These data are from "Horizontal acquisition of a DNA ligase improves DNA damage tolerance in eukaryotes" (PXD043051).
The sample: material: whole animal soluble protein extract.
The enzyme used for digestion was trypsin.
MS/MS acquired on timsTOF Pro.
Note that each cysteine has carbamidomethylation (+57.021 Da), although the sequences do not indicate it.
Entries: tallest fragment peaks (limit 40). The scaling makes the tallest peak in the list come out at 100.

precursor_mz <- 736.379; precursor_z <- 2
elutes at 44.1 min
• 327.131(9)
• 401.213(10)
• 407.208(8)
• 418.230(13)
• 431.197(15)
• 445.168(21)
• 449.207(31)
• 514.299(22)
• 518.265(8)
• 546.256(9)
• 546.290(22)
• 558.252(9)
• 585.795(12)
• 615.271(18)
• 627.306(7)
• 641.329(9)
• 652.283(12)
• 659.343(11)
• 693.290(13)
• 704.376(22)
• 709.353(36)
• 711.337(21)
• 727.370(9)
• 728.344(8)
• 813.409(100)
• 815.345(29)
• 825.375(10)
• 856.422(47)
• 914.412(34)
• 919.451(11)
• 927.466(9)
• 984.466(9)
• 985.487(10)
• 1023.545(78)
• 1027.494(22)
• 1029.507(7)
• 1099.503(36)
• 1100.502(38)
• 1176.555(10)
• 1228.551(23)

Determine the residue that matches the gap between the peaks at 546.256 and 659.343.
The gap is 113.087, which matches leucine or isoleucine (L/I), residue mass 113.084.

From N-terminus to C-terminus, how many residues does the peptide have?
13 residues long.

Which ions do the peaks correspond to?
401.213 [y3 +PER], 514.299 [y4 +I], 813.409 [y7 +PSD], 407.208 [y7^2], 1023.545 [y9 +PI], 585.795 [y10^2 +M[+15.9949]], 449.207 [b4], 546.256 [b5 +P], 659.343 [b6 +I], 627.306 [y11-H2O^2], 431.197 [b4-H2O], 641.329 [b6-H2O], 518.265 [a5], 704.376 [p-CH4SO^2], 727.370 [p-H2O^2]

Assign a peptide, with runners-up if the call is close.
ISTM[+15.9949]PIPSDIPER (firm, 99%)

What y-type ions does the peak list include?
y3, y4, y7, y9 and y10.

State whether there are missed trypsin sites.
None present.

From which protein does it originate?
Uncharacterized protein (EDS130_LOCUS7289, A0A813WGQ9, Adineta ricciae), residues 251 to 263 (not unique: other genes encoding it, 1).

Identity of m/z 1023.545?
m/z 1023.545 is identified as y9, representing the last 9 residues (PIPSDIPER), charge 1+.